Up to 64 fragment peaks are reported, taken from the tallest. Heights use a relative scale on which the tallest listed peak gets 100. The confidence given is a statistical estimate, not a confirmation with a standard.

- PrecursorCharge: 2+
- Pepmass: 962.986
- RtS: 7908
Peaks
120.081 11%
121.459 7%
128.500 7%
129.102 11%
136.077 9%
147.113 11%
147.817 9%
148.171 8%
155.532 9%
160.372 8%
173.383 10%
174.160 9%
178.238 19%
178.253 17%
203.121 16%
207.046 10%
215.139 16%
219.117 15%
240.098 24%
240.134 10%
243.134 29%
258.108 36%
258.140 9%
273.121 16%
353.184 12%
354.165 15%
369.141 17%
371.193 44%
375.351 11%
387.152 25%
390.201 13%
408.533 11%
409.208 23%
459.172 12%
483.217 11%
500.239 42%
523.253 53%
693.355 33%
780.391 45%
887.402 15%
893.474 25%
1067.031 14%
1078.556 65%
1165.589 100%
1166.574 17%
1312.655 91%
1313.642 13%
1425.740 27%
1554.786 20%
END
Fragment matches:
ion	m/z
y1 +K	147.113
y3 +FD	409.208
y4 +N	523.253
y6 +GI	693.355
y7 +S	780.391
y8 +L	893.474
y10 +GQ	1078.556
y11 +S	1165.589
y12 +F	1312.655
y13 +L	1425.740
y14 +E	1554.786
b2 +IE	243.134
b3 +Q	371.193
b4 +E	500.239
y1-H2O	129.102
b3-H2O	353.184
b3-NH3	354.165
a2	215.139
int EQ-H2O	240.098
int EQ	258.108
int SGQ	273.121
int EQE-H2O	369.141
int EQE	387.152
int ELF	390.201
imm F	120.081
Top candidate: IEQELFSGQLSGINFDK, probability 0.99
Elemental formula: C86H133N21O29 | Calculated mass: 1923.9578 Da | Explained intensity: 75% | Backbone bonds with an ion: 12 of 16 | Source protein: ATP-dependent RNA helicase laf-1 (laf-1, D0PV95) | Position in protein: 197-213 | Species: Caenorhabditis elegans | Precursor neutral mass: 1923.957 Da

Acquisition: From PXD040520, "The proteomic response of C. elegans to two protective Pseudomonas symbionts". Sampled organism(s): Caenorhabditis elegans. Experimental condition: material: whole body; genotype: wild type; treatment: Escherichia coli OP50 (control); time: 12 h post L4 (young adult); medium: peptone-free medium plates. Proteolysis was carried out with trypsin. Acquired on Orbitrap Fusion Lumos with HCD.